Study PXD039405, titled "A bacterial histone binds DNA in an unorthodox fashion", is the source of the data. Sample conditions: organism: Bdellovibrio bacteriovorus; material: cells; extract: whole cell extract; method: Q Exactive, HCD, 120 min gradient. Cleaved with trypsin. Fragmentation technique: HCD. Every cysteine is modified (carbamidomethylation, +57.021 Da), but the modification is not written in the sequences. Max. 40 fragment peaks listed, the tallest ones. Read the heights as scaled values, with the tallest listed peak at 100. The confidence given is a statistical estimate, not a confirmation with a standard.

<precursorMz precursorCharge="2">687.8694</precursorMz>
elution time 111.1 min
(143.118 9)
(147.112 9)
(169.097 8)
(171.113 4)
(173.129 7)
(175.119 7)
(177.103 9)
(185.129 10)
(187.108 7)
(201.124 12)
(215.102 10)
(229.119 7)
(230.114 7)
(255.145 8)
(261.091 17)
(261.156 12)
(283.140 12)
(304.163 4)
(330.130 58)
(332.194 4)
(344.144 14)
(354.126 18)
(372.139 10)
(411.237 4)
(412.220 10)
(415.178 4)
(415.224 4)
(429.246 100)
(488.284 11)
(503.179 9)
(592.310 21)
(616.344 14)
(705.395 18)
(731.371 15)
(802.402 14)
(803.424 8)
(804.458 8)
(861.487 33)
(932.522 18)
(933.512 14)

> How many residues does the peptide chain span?
13 amino acid residues.

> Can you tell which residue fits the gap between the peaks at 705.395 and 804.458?
Here the gap is 99.063, a match for valine (V) with its residue mass of 99.068.

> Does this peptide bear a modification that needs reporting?
No, there is none to report.

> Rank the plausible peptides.
VDDLAGVLYPANK
Probability correct: 99%

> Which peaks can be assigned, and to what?
429.25 y4; 330.13 b3; 861.49 y8; 592.31 y5; 705.40 y6; 932.52 y9; 344.14 internal-DDL; 201.12 internal-DL-28; 283.14 internal-PAN; 261.16 y2; 185.13 internal-LA; 215.10 b2; 412.22 y4-17; 147.11 y1; 804.46 y7; 169.10 internal-PA; 187.11 a2; 229.12 internal-DL; 411.24 y4-18; 332.19 y3

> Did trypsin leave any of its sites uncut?
Missed sites: 0.